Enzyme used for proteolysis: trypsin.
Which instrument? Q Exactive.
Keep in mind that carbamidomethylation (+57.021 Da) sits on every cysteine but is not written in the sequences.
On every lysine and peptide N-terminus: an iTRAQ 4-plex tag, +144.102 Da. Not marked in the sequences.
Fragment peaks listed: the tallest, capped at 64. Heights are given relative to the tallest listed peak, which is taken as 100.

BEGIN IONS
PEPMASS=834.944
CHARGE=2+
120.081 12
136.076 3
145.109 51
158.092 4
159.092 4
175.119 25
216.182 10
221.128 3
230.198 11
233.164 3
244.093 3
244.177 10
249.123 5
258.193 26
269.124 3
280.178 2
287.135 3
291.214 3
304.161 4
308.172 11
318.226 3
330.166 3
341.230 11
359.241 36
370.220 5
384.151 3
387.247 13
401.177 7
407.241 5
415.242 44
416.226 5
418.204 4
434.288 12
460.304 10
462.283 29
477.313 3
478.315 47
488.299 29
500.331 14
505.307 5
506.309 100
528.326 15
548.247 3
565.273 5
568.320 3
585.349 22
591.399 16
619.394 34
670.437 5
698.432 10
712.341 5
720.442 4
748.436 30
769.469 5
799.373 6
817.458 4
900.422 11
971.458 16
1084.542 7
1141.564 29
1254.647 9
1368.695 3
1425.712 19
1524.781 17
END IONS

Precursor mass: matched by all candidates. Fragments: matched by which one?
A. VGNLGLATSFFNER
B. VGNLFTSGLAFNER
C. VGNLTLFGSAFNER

A, i.e. VGNLGLATSFFNER.

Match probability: 99%
Fragment assignments:
whole tag 145.109
b(3) 415.242
y(10) 1141.564
y(1) 175.119
b(5) 585.349
y(13) 1425.712
y(8) 971.458
b(4) 528.326
a(4) 500.331
a(3) 387.247
F immonium 120.081
y(7) 900.422
b(1) 244.177
a(1) 216.182
b(6) 698.432
y(11) 1254.647
y(9) 1084.542
y(3)-NH3 401.177
y(6) 799.373
b(7) 769.469
a(6) 670.437
y(4) 565.273
y(5) 712.341
y(3) 418.204
y(1)-NH3 158.092
y(2) 304.161
y(4)-NH3 548.247
y(12) 1368.695
y(2)-NH3 287.135
b(5)-NH3 568.320